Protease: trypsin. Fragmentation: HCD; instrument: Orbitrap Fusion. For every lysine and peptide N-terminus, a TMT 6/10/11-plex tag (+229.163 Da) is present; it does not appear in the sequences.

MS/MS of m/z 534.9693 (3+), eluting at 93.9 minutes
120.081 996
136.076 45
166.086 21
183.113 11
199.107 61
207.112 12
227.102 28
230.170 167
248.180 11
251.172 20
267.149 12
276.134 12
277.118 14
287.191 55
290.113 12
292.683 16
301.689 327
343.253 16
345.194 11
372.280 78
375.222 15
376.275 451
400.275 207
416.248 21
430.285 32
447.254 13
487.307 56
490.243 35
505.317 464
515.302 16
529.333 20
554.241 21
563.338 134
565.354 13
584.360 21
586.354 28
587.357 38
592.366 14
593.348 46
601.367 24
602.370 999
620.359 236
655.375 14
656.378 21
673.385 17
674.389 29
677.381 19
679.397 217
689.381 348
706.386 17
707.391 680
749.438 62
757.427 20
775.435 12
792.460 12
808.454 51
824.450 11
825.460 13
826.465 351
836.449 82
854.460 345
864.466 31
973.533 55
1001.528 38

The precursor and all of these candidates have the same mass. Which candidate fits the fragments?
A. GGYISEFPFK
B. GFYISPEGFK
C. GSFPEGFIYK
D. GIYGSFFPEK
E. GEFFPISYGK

D - GIYGSFFPEK. How many b and y ions does each candidate match? 5 for A, 3 for B, 2 for C, 13 for D and 2 for E.

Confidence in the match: very strong, 99%
Matched peaks:
- 120.081: immonium F
- 136.076: immonium Y
- 199.107: int PE-CO
- 227.102: int PE
- 230.170: whole tag
- 287.191: b1+
- 292.683: y3-H2O++
- 301.689: y3++
- 372.280: a2+
- 375.222: y4++
- 376.275: y1+
- 400.275: b2+
- 487.307: y2-H2O+
- 505.317: y2+
- 563.338: b3+
- 584.360: y3-H2O+
- 592.366: a4+
- 602.370: y3+
- 620.359: b4+
- 679.397: a5+
- 689.381: b5-H2O+
- 707.391: b5+
- 749.438: y4+
- 826.465: a6+
- 836.449: b6-H2O+
- 854.460: b6+
- 973.533: a7+
- 1001.528: b7+